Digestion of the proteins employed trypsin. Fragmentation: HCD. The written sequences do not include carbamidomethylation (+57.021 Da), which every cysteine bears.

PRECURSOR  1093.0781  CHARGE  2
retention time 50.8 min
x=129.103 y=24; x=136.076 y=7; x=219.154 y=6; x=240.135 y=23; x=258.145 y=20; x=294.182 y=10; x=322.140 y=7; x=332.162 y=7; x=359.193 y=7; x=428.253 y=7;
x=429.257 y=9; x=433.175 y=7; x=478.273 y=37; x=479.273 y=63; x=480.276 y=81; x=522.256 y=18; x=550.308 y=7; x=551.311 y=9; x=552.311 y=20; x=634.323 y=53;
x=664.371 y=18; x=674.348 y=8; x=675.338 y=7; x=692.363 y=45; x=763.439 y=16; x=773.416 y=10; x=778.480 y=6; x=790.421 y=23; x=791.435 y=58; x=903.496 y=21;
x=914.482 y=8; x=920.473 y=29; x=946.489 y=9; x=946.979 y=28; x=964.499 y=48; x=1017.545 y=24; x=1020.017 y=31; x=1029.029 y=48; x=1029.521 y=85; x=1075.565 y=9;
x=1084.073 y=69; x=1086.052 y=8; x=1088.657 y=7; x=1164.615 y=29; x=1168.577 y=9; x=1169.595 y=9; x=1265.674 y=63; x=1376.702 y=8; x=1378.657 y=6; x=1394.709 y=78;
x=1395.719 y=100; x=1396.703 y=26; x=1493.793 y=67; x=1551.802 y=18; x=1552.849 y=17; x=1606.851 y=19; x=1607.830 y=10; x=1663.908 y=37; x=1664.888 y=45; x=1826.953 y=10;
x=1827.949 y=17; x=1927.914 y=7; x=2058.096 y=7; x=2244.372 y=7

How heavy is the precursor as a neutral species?
That works out to 2184.142 Da: (m/z − 1.00728) × 2.

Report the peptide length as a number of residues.
18 residues in total.

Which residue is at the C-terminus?
K (lysine).

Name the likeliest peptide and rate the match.
KETYGLVETFNLRPNEFK (99%)

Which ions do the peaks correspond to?
294.182 = y2 +FK, 634.323 = y5 +PNE, 790.421 = y6 +R, 903.496 = y7 +L, 1017.545 = y8 +N, 1164.615 = y9 +F, 1265.674 = y10 +T, 1394.709 = y11 +E, 1493.793 = y12 +V, 1606.851 = y13 +L, 1663.908 = y14 +G, 1826.953 = y15 +Y, 964.499 = y16(2+) +T, 1029.029 = y17(2+) +E, 258.145 = b2 +KE, 359.193 = b3 +T, 522.256 = b4 +Y, 692.363 = b6 +GL, 791.435 = b7 +V, 920.473 = b8 +E, 1168.577 = b10 +TF, 1395.719 = b12 +NL, 1551.802 = b13 +R, 946.489 = b16(2+) +PNE, 1020.017 = b17(2+) +F, 129.103 = y1-H2O, 1376.702 = y11-H2O, 240.135 = b2-H2O, 674.348 = b6-H2O, 675.338 = b6-NH3, 773.416 = b7-H2O, 664.371 = a6, 763.439 = a7, 1084.073 = parent-H2O(2+), 322.140 = int. TYG, 136.076 = imm(Y), 1827.949 = y15 isotope

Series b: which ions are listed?
b2, b3, b4, b6, b7, b8, b10, b12, b13, b16 and b17.

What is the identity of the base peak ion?
The m/z 1395.719 peak is b12, meaning the first 12 residues (KETYGLVETFNL), charge 1+.

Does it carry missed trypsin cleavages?
n = 1; after K1.

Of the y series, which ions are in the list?
y2, y5, y6, y7, y8, y9, y10, y11, y12, y13, y14, y15, y16 and y17.